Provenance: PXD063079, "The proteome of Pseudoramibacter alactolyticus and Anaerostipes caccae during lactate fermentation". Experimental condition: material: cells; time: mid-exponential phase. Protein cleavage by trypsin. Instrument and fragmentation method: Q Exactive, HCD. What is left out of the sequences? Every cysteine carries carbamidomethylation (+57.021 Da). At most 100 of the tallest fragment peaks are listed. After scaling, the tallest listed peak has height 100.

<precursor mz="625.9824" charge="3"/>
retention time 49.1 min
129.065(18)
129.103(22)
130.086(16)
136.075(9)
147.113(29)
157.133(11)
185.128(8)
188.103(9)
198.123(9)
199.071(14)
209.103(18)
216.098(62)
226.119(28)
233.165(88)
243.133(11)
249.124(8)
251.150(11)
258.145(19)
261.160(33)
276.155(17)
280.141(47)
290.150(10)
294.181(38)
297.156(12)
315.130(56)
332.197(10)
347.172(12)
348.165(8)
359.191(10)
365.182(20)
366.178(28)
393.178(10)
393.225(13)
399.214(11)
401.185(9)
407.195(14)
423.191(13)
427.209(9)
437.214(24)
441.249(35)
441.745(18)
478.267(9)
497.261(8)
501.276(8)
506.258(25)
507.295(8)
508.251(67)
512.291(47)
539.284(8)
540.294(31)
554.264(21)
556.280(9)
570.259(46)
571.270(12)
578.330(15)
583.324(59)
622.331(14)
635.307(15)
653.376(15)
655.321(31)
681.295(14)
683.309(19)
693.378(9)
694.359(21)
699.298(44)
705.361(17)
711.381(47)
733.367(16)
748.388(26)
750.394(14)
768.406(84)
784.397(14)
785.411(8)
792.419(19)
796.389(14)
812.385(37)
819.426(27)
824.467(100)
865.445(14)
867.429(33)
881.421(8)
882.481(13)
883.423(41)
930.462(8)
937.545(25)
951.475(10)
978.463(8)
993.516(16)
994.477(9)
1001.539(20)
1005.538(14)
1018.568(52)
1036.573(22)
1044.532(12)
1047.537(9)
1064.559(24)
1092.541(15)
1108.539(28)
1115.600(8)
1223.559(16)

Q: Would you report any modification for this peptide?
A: Yes, this peptide has oxidation on M14.

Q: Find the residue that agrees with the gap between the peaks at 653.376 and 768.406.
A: The peaks are 115.030 apart, matching aspartate (D) with residue mass 115.027.

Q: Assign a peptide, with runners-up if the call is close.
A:
1. LFAAHLDPQALEFM(ox)EK, 0.99

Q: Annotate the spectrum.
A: 129.103 = y1-H2O, 130.086 = y1-NH3, 147.113 = y1, 233.165 = a2, 258.145 = y2-H2O, 261.160 = b2, 276.155 = y2, 280.141 = internal AAH, 290.150 = internal FAA, 297.156 = internal PQA, 332.197 = b3, 359.191 = y3-CH4SO, 366.178 = internal HLD, 393.225 = internal AAHL, 423.191 = y3, 427.209 = internal FAAH, 437.214 = internal AHLD, 497.261 = b9++, 506.258 = y4-CH4SO, 539.284 = internal PQALE, 540.294 = b5, 570.259 = y4, 635.307 = y5-CH4SO, 653.376 = b6, 681.295 = y5-H2O, 699.298 = y5, 748.388 = y6-CH4SO, 750.394 = b7-H2O, 768.406 = b7, 812.385 = y6, 819.426 = y7-CH4SO, 883.423 = y7, 993.516 = b9, 1044.532 = y9-CH4SO, 1064.559 = b10, 1108.539 = y9, 1223.559 = y10

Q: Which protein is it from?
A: Putative glycolate oxidase, subunit GlcD (HMP0721_1530, E6MHP5, Pseudoramibacter alactolyticus), residues 246 to 261.

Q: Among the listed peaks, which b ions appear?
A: b2, b3, b5, b6, b7, b9 and b10.